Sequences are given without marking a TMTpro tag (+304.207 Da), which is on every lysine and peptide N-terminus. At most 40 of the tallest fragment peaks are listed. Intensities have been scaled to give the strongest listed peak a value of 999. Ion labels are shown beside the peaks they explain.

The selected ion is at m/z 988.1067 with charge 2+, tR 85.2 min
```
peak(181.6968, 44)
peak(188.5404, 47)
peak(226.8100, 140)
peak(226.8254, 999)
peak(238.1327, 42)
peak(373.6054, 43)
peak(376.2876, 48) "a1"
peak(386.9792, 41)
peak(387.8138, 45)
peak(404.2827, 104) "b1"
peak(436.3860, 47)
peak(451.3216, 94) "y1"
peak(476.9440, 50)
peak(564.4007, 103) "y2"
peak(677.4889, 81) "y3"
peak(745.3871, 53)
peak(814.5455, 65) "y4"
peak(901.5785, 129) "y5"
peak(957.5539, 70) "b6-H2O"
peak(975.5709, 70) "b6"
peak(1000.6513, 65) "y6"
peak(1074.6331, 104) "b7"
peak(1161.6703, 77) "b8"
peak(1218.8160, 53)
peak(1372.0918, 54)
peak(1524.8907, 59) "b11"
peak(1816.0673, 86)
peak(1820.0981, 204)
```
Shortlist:
1) VVEETLVSHLLK 0.99
PTMs: only the fixed ones
Molecular formula: C78[13C]14H157N17[15N]4O25
Monoisotopic mass: 1974.2011 Da
Explained intensity: 35%
Cleavages seen: 7 of 11
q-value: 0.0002
Order not shown by the fragments: V2-L6

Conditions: Peptides were produced with trypsin as the protease. The data come from Orbitrap Fusion Lumos.